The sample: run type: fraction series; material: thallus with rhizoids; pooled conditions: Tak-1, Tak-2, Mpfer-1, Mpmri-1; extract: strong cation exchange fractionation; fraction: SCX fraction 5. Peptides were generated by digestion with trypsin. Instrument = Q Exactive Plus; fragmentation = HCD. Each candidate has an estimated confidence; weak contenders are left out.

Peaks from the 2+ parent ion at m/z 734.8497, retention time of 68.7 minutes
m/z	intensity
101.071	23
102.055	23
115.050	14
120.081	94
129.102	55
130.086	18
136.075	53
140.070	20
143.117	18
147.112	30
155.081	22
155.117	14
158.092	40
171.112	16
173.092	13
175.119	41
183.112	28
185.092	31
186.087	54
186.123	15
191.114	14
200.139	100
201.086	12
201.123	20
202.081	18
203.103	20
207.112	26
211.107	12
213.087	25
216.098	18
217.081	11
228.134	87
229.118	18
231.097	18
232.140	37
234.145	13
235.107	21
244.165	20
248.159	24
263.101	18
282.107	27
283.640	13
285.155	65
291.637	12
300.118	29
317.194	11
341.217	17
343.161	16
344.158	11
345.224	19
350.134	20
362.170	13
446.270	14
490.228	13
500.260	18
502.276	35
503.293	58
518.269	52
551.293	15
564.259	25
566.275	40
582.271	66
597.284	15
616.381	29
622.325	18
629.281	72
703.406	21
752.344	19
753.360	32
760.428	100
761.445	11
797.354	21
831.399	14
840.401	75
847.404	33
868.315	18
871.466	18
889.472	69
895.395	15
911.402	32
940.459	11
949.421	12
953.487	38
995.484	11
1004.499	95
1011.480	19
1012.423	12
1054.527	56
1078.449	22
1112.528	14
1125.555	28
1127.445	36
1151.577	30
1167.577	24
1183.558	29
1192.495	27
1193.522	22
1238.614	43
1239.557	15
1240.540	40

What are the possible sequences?
ETSFDEGSLGTIGR - very high, 99%

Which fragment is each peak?
102.055 a1+; 120.081 immonium F; 158.092 y1-NH3+; 175.119 y1+; 203.103 a2+; 213.087 b2-H2O+; 231.097 b2+; 232.140 y2+; 300.118 b3-H2O+; 345.224 y3+; 350.134 internal SFD; 446.270 y4+; 503.293 y5+; 616.381 y6+; 703.406 y7+; 760.428 y8+; 871.466 y9-H2O+; 889.472 y9+; 1004.499 y10+; 1151.577 y11+; 1238.614 y12+

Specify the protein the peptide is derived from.
3'-phosphate/5'-hydroxy nucleic acid ligase (AXG93_93s1330, A0A176WT43), residues 1192 to 1205 (not unique: other genes encoding it, 1).

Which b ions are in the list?
b2.